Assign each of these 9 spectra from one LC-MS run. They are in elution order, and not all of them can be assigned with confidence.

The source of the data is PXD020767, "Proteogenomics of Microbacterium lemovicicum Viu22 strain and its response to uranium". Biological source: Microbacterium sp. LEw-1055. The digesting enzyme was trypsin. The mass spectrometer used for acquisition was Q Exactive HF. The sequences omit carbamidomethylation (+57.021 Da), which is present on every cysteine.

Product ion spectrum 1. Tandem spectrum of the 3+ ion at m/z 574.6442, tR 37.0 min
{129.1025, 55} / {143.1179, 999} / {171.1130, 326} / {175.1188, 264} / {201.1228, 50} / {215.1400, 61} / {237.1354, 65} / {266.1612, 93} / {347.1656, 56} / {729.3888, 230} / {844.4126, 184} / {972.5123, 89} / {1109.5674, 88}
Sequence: AVELTVHKDAPTLGDR (very likely)
Modifications: none; Theoretical neutral mass: 1720.9108 Da; Bond coverage: 7 of 15
Peak annotations: {"143.12": "a2", "171.11": "b2", "175.12": "y1", "729.39": "y7", "844.41": "y8", "266.16": "internal-HK", "972.51": "y9", "1109.57": "y10", "237.14": "internal-VH", "215.14": "internal-LT", "347.17": "y3", "201.12": "internal-TV"}

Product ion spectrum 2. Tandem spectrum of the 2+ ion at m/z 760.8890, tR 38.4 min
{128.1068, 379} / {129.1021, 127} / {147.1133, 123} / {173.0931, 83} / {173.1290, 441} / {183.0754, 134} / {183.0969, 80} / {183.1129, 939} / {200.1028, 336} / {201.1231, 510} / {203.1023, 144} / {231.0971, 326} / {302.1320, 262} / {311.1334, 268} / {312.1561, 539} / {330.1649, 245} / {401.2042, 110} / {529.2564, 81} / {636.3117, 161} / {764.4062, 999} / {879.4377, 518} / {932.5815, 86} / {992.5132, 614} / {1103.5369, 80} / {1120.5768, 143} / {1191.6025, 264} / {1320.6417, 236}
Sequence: VTEAQLDGFRQEK (near certain)
Modifications: none; Theoretical neutral mass: 1519.7631 Da; Bond coverage: 7 of 12
Peak annotations: {"764.41": "y6", "183.11": "b2-H2O", "992.51": "y8", "312.16": "b3-H2O", "879.44": "y7", "201.12": "b2", "173.13": "a2", "200.10": "internal-AQ", "231.10": "internal-TE", "1191.60": "y10", "302.13": "internal-TEA", "330.16": "b3", "1320.64": "y11", "203.10": "internal-TE-CO", "1120.58": "y9", "129.10": "y1-H2O", "147.11": "y1", "401.20": "b4", "529.26": "b5", "1103.54": "y9-NH3"}

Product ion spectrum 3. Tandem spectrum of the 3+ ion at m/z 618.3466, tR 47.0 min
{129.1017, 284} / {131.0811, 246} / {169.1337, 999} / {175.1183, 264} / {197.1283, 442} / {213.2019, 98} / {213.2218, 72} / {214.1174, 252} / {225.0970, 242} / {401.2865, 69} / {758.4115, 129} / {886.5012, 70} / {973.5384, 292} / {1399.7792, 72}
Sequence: SAPVVGGVNVSKGNGEIIR (very likely)
Modifications: none; Theoretical neutral mass: 1852.0167 Da; Bond coverage: 5 of 18
Peak annotations: {"973.54": "y9", "175.12": "y1", "214.12": "internal-VGG", "131.08": "a2", "758.41": "y7", "886.50": "y8", "401.29": "y3"}

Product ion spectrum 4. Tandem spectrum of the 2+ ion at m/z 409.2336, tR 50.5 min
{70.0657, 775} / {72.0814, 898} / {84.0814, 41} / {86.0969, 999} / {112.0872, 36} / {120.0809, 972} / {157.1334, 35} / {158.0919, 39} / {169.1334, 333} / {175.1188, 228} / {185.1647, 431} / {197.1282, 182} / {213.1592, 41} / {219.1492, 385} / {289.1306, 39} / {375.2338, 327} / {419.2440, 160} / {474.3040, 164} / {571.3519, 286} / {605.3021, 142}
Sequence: LVADLMR (likely)
Peak annotations: {"86.10": "imm L/I", "72.08": "imm V", "185.16": "a2", "175.12": "y1", "419.24": "y3", "605.30": "y5", "213.16": "b2", "158.09": "y1-NH3", "289.13": "y2-NH3", "112.09": "imm R-NH3"}

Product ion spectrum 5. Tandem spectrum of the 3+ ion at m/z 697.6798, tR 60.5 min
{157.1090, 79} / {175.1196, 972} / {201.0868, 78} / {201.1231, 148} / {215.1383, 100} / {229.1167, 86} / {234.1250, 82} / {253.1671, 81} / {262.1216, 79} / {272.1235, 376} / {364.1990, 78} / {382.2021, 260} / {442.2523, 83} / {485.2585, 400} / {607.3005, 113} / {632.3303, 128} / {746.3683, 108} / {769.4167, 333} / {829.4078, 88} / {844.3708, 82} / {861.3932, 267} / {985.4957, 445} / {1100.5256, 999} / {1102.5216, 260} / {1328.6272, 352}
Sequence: AAEIRLDTDDIDNFGNRR (very likely)
Modifications: none; Theoretical neutral mass: 2090.0141 Da; Bond coverage: 7 of 17
Peak annotations: {"1100.53": "b10", "175.12": "y1", "985.50": "b9", "485.26": "y4-NH3", "272.12": "b3", "1328.63": "b12", "769.42": "b7", "861.39": "y7-NH3", "382.20": "y6++", "201.12": "internal-LD-CO", "632.33": "y5-NH3", "607.30": "b11++", "746.37": "y6-NH3", "229.12": "internal-LD", "157.11": "y1-H2O", "201.09": "internal-AE"}

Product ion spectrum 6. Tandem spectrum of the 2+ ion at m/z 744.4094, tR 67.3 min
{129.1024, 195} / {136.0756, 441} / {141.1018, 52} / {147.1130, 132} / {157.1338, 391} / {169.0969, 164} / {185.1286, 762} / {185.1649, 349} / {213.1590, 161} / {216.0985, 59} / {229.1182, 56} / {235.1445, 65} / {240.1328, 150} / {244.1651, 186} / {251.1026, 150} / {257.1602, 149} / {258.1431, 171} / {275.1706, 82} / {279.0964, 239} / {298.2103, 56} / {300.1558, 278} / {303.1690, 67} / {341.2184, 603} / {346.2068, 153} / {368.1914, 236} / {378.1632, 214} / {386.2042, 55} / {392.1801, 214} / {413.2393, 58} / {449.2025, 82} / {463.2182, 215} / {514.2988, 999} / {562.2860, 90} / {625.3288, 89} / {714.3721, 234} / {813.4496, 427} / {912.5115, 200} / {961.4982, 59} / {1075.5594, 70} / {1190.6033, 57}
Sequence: IAIDYVVAEPAAQK (near certain)
Modifications: none; Theoretical neutral mass: 1486.8031 Da; Bond coverage: 10 of 13
Peak annotations: {"514.30": "y5", "185.13": "b2", "136.08": "imm Y", "813.45": "y8", "157.13": "a2", "300.16": "internal-AID", "279.10": "internal-DY", "368.19": "internal-PAAQ", "714.37": "y7", "463.22": "internal-AIDY", "392.18": "internal-IDY", "378.16": "internal-DYV", "912.51": "y9", "129.10": "y1-H2O", "258.14": "y2-NH3", "169.10": "internal-PA", "346.21": "y3", "251.10": "internal-DY-CO", "240.13": "internal-PAA", "257.16": "y2-H2O", "147.11": "y1", "625.33": "y6-H2O", "275.17": "y2", "1075.56": "y10", "413.24": "b4", "1190.60": "y11", "229.12": "internal-ID", "298.21": "b3", "141.10": "internal-PA-CO"}

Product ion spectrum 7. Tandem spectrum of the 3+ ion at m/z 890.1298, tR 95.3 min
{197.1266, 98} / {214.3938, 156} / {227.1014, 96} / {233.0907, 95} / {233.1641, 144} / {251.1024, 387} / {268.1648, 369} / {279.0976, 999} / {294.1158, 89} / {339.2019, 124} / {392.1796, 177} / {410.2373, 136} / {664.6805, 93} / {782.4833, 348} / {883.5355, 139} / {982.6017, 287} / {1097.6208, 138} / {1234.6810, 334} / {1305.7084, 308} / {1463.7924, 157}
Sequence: YDLFGAEPVAAASAAHDVTPAQVVLR (very likely)
Modifications: none; Theoretical neutral mass: 2667.3657 Da; Bond coverage: 9 of 25
Peak annotations: {"279.10": "b2", "251.10": "a2", "268.16": "internal-PVA", "782.48": "y7", "1234.68": "y11", "1305.71": "y12", "982.60": "y9", "392.18": "b3", "1463.79": "y14", "883.54": "y8", "1097.62": "y10", "410.24": "internal-PVAAA", "339.20": "internal-PVAA", "197.13": "internal-PV", "227.10": "internal-EP"}

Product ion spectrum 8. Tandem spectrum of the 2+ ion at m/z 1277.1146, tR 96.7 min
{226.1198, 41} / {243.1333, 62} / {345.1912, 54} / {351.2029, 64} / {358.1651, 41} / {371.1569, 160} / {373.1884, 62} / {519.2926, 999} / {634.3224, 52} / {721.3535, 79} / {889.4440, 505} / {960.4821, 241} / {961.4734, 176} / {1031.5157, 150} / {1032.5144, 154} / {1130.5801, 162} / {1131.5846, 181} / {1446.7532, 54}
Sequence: GALEDAGAMEYTTIVAAPASDPAGFK (very likely)
Modifications: none; Theoretical neutral mass: 2552.2105 Da; Bond coverage: 8 of 25
Peak annotations: {"519.29": "y5", "889.44": "y9", "960.48": "y10", "1131.58": "y12 13C", "961.47": "y19-H2O++", "1130.58": "y12", "371.16": "internal-PASD", "1032.51": "y11 13C", "1031.52": "y11", "721.35": "y7", "351.20": "y3", "243.13": "internal-LE", "373.19": "internal-PAGF", "634.32": "y6", "226.12": "internal-PAG"}

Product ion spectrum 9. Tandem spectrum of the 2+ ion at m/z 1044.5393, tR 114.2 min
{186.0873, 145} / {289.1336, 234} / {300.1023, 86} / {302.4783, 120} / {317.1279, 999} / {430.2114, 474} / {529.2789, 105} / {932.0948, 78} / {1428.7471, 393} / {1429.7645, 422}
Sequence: NAMIVMPSADLDLAASDLIK (very likely)
Modifications: none; Theoretical neutral mass: 2087.0643 Da; Bond coverage: 5 of 19
Peak annotations: {"317.13": "b3", "430.21": "b4", "1428.75": "y14", "289.13": "a3", "186.09": "b2", "529.28": "b5", "300.10": "b3-NH3"}